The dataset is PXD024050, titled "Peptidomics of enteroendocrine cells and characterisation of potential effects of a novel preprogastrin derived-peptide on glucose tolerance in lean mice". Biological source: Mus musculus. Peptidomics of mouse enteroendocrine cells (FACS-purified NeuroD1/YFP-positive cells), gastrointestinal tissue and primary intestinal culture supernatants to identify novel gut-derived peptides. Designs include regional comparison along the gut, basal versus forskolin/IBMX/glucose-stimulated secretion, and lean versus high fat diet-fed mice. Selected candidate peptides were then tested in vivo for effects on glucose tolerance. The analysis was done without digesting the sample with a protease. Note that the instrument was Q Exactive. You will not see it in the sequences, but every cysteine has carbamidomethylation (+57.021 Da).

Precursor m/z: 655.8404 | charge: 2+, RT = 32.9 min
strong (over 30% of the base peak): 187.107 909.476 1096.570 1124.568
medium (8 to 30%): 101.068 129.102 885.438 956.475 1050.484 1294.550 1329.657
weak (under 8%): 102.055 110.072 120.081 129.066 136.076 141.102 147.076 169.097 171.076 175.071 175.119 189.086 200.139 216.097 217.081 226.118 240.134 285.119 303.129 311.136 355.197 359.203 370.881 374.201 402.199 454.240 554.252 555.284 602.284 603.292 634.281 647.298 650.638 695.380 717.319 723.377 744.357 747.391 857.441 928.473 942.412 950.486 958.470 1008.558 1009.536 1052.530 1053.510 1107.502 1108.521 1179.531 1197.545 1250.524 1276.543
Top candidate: SSQVPRTEAPAPA
Confidence: very strong
PTMs: none
Matched intensity: 64%
Bond coverage: 7 of 12
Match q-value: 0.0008
Protein match: PDZ and LIM domain protein 7 (Pdlim7, Q3TJD7)
Order not shown by the fragments: P5-T7, P10-A11, P12-A13
Matched peaks:
ion	m/z
y2	187.107
b11	1124.568
a11	1096.570
y9	909.476
b9	956.475
b8	885.438
b3	303.129
y4	355.197
y10	1008.558
imm. E	102.055
y2-18	169.097
b3-18	285.119
a2	147.076
a8	857.441
b4	402.199
b2	175.071
int(SQ)	216.097
y6	555.284
a4	374.201
y3-18	240.134